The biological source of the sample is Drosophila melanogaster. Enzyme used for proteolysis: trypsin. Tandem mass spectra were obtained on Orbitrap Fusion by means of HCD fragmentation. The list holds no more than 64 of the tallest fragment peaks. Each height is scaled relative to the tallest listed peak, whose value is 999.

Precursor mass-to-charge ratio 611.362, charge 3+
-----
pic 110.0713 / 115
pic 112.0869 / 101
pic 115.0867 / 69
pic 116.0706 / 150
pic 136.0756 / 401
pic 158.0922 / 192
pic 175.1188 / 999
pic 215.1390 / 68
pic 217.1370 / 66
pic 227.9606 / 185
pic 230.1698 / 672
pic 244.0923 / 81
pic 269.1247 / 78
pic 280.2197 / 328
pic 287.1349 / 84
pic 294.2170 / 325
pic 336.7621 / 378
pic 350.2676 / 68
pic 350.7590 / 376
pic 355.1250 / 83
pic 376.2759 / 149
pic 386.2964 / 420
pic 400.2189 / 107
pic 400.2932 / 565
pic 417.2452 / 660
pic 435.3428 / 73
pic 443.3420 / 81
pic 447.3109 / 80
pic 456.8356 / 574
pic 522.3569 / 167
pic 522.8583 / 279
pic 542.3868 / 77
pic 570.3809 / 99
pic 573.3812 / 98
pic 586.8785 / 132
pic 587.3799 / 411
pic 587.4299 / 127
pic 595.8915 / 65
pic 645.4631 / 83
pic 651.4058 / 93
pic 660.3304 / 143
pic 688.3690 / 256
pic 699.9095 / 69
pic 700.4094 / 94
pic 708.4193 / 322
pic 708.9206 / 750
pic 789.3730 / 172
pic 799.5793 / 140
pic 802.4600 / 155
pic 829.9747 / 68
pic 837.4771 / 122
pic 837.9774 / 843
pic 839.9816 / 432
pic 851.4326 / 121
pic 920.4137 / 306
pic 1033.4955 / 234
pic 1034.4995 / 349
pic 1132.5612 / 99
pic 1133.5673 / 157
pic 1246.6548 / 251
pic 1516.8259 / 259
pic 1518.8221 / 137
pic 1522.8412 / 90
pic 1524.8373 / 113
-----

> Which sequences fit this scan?
1. (+229.16)-K(+229.16)LVLMEQDLER (firm)

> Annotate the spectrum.
112.0869 = immonium R-NH3, 158.0922 = y1-NH3, 175.1188 = y1, 230.1698 = intact tag, 287.1349 = y2-NH3, 294.2170 = b1 2+, 350.7590 = b2 2+, 400.2189 = y3-NH3, 400.2932 = b3 2+, 417.2452 = y3, 456.8356 = b4 2+, 522.3569 = b5 2+, 586.8785 = b6 2+, 587.4299 = b1, 660.3304 = y5, 699.9095 = b8-NH3 2+, 700.4094 = b8-NH3 2+ 13C, 708.4193 = b8 2+, 789.3730 = y6, 799.5793 = b3, 920.4137 = y7, 1033.4955 = y8, 1132.5612 = y9

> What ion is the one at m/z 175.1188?
That peak, m/z 175.1188, is y1: the last residue (R), charge 1+.

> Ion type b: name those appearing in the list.
b1, b2, b3, b4, b5, b6 and b8.